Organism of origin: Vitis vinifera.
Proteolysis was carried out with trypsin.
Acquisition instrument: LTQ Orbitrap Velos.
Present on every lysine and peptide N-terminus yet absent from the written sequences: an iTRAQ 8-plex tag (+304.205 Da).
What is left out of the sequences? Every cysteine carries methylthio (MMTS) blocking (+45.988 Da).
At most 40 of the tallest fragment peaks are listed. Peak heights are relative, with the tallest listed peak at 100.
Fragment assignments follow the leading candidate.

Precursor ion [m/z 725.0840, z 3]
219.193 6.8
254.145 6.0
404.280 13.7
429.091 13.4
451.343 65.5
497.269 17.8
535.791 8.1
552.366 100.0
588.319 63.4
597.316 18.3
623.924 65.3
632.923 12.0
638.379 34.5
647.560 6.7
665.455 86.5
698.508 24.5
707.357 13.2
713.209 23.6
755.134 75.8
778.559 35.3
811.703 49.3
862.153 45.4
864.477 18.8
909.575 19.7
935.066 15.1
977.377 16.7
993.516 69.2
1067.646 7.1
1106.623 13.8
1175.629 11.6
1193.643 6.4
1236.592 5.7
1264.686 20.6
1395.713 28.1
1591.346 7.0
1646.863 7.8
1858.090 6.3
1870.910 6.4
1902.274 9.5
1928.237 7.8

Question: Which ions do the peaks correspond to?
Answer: y2+ at 552.366 | y3+ at 665.455 | y5+ at 909.575 | y7+ at 1067.646 | b1+ at 404.280 | b3+ at 638.379 | b5+ at 864.477 | b6+ at 993.516 | b7+ at 1106.623 | b8+ at 1193.643 | b9+ at 1264.686 | b10+ at 1395.713 | b8-H2O+ at 1175.629

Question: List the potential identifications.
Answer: VFSPEEISAMILTK, confident

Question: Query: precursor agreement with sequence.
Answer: The mass error is -1.1 ppm, as the calculated m/z is 725.0848.